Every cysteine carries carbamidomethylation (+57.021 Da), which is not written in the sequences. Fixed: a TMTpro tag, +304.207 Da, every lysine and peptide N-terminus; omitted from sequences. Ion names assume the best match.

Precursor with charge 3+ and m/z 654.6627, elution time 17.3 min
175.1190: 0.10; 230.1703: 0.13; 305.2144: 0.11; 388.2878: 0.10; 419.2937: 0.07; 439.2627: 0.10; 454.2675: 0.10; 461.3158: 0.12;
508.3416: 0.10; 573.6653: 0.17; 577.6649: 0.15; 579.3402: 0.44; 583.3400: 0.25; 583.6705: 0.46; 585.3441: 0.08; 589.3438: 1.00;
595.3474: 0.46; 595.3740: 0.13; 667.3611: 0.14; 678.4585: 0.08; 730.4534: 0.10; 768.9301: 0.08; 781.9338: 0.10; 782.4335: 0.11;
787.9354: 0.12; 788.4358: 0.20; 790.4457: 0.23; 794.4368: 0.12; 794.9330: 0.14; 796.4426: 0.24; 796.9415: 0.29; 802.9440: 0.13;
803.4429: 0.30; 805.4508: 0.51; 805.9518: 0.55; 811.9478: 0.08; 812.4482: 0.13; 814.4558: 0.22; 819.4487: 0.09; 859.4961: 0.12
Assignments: 508.34: y2; 595.37: y3; 461.32: b1; 454.27: y6-H3PO4++; 730.45: b4-H3PO4; 859.50: b5-H3PO4; 305.21: tag ion
Peptide: RS(+79.97)ISESS(+79.97)RSGK - 30% / RS(+79.97)ISES(+79.97)SRSGK - 20% / RSIS(+79.97)ESS(+79.97)RSGK - 15% / RSIS(+79.97)ES(+79.97)SRSGK - 10% / something else - 25%
The site of the modification is ambiguous.

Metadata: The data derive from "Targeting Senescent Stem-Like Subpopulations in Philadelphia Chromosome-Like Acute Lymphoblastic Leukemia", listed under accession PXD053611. Sample species: Mus musculus. Experimental condition: run type: fraction series; material: leukemia cells from xenograft; health: CRLF2-rearranged Ph-like B-cell acute lymphoblastic leukemia; treatment: ruxolitinib in vivo; extract: TiO2 phosphopeptide enrichment; mixed channels: ruxolitinib 0, 3, 7, 28, 56 days in two xenograft models; fraction: 2. Proteolytic enzyme: trypsin. Data were collected with HCD fragmentation on Q Exactive HF.